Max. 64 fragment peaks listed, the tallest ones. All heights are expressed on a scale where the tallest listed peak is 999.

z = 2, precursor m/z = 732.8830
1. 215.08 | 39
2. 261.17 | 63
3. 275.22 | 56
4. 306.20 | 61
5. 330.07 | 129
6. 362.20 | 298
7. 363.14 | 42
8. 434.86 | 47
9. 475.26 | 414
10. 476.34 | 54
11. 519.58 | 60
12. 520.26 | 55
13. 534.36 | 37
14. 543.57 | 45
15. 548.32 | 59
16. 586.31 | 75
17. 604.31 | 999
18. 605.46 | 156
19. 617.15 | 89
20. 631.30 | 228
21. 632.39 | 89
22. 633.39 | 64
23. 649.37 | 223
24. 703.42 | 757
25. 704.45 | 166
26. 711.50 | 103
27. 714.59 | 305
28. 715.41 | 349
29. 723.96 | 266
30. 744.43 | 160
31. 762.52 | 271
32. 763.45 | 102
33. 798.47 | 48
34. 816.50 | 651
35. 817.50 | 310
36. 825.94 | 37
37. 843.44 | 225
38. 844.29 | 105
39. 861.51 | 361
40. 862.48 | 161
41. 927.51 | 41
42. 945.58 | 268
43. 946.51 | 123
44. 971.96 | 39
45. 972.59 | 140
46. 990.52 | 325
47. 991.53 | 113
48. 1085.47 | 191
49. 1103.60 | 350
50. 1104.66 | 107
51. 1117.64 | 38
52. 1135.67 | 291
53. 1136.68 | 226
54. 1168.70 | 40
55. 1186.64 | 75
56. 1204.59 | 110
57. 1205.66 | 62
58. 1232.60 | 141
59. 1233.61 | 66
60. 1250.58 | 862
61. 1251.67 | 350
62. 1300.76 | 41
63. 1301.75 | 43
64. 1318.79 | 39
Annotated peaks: y2+ +NK 261.17; y3+ +T 362.20; y4+ +L 475.26; y5+ +E 604.31; y6+ +V 703.42; y7+ +I 816.50; y8+ +E 945.58; y9+ +W[Trp->Kynurenin] 1135.67; y10+ +D 1250.58; b2+ +TL 215.08; b3+ +D 330.07; b4+ +W[Trp->Kynurenin] 520.26; b5+ +E 649.37; b6+ +I 762.52; b7+ +V 861.51; b8+ +E 990.52; b9+ +L 1103.60; b10+ +T 1204.59; b11+ +N 1318.79; y5-H2O+ 586.31; y7-H2O+ 798.47; y8-H2O+ 927.51; y9-H2O+ 1117.64; y10-H2O+ 1232.60; b5-H2O+ 631.30; b6-H2O+ 744.43; b7-H2O+ 843.44; b8-H2O+ 972.59; b10-H2O+ 1186.64; b11-H2O+ 1300.76; b11-NH3+ 1301.75; parent-H2O++ 723.96; y3+ isotope 363.14; y4+ isotope 476.34; y5+ isotope 605.46; b5-H2O+ isotope 632.39; y6+ isotope 704.45; b6+ isotope 763.45; y7+ isotope 817.50; b7-H2O+ isotope 844.29; b7+ isotope 862.48; y8+ isotope 946.51; b8+ isotope 991.53; b9+ isotope 1104.66; y9+ isotope 1136.68; b10+ isotope 1205.66; y10+ isotope 1251.67
Top hit: TLDW[Trp->Kynurenin]EIVELTNK
Certainty: 90%
Lower-ranked matches: none
Molecular formula: C65H105N15O23
Theoretical neutral mass: 1463.7508 Da
Precursor mass error: +0.5 ppm
Backbone bonds with an ion: 10 of 11
Protein: Tight junction-associated protein 1 (TJAP1, Q5JTD0)
Protein positions: 139-150
Taxon: Homo sapiens
Precursor neutral mass: 1463.751 Da
Order not shown by the fragments: T1-L2

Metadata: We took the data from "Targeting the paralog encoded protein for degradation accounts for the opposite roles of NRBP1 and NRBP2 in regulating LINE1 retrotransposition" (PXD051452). This one is from Homo sapiens. The peptides result from digestion with trypsin. Fragments were measured at unit resolution, so match them within 0.5 m/z.